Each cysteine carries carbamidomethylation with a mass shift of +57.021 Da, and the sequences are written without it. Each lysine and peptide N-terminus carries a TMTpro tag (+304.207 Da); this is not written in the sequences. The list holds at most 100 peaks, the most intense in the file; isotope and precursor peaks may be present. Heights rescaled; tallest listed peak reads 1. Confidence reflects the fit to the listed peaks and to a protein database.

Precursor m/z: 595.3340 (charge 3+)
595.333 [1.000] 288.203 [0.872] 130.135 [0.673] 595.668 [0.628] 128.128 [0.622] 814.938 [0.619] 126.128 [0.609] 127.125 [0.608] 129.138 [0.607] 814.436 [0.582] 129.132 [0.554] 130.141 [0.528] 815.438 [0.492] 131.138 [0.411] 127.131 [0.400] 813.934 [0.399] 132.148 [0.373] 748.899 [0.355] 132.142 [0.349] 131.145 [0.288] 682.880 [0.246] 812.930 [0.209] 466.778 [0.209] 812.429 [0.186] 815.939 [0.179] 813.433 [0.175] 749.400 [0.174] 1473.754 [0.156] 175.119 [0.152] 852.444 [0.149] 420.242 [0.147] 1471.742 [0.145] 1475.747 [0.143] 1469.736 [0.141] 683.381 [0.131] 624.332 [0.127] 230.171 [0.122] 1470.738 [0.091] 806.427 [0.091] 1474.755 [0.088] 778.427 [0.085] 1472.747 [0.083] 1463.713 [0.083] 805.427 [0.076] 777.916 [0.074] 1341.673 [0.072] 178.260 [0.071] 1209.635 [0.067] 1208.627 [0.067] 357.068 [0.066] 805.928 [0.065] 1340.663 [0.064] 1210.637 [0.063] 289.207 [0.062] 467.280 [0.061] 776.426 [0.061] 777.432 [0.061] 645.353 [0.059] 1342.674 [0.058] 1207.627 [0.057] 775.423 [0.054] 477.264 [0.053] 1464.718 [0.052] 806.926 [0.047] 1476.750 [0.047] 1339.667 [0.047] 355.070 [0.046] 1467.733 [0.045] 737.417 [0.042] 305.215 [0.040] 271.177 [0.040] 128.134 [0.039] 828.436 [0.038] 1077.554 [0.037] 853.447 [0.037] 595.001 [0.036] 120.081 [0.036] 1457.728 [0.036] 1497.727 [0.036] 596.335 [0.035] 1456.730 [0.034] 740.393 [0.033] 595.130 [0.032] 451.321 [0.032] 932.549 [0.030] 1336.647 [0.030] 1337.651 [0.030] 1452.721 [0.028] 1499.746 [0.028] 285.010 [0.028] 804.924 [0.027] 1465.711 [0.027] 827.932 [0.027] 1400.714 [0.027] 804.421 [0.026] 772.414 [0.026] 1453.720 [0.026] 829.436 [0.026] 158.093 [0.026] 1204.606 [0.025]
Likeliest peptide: DGFIDKN[Ammonia-loss]DLR 70%
Neutral mass: 1782.980 Da
Assigned peaks:
175.119: y1+
288.203: y2+
932.549: y5+
466.778: y5++
682.880: y9++
420.242: b1+
477.264: b2+
624.332: b3+
737.417: b4+
852.444: b5+
748.899: b8++
158.093: y1-NH3+
271.177: y2-NH3+
595.333: precursor+++
645.353: internal DKN[Ammonia-loss]
120.081: Imm-F
305.215: tag ion
126.128: tag reporter
127.125: tag reporter
127.131: tag reporter
128.128: tag reporter
128.134: tag reporter
129.132: tag reporter
129.138: tag reporter
130.135: tag reporter
130.141: tag reporter
131.138: tag reporter
131.145: tag reporter
132.142: tag reporter
132.148: tag reporter
289.207: y2+ iso1
467.280: y5++ iso1
595.668: precursor+++ iso1
683.381: y9++ iso1
749.400: b8++ iso1
853.447: b5+ iso1

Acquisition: The analysed material came from Mus musculus. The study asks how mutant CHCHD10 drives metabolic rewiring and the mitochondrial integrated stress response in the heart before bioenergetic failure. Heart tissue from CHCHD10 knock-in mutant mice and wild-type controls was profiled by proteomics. Sample details: material: heart. Digestion was done with trypsin. Fragmentation by HCD; spectra measured on Orbitrap Fusion Lumos.